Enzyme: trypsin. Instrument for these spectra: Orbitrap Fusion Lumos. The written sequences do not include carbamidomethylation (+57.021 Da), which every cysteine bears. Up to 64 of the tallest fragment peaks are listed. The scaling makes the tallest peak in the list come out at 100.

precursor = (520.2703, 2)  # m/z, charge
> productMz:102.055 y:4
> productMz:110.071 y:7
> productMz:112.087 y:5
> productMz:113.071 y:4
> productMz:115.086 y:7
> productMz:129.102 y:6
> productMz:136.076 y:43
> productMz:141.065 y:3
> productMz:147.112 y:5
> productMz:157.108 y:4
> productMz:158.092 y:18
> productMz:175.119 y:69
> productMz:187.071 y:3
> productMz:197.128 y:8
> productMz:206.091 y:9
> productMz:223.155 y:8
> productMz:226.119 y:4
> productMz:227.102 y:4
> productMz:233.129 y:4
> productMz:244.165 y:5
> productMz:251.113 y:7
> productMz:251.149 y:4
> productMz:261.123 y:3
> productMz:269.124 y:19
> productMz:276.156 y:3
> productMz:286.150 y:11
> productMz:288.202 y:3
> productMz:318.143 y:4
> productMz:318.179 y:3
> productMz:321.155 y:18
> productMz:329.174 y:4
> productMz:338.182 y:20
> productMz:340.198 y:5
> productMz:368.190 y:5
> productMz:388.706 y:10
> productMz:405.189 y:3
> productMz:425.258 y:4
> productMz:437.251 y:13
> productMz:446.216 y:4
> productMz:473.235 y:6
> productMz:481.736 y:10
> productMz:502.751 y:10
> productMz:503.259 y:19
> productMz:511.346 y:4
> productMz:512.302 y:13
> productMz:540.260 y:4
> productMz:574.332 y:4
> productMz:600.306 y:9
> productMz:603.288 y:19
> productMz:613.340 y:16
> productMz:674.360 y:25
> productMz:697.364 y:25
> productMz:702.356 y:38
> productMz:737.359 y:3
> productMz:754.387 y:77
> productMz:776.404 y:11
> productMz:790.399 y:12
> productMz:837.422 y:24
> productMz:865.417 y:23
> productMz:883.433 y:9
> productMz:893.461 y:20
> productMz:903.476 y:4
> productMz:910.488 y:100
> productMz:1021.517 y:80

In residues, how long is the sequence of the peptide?
Residues: 8.

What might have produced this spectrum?
ERGPYVYR (prob. 99%)

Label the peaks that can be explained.
910.49 (y_7) | 754.39 (y_6) | 175.12 (y_1) | 136.08 (Imm-Y) | 702.36 (b_6) | 674.36 (a_6) | 697.36 (y_5) | 837.42 (a_7) | 865.42 (b_7) | 338.18 (y_2) | 893.46 (y_7-NH3) | 269.12 (b_2-NH3) | 603.29 (b_5) | 158.09 (y_1-NH3) | 321.16 (y_2-NH3) | 437.25 (y_3) | 286.15 (b_2) | 112.09 (Imm-R-NH3) | 318.14 (GPY internal) | 233.13 (PY-CO internal) | 102.06 (a_1) | 157.11 (y_1-H2O) | 737.36 (y_6-NH3) | 261.12 (PY internal)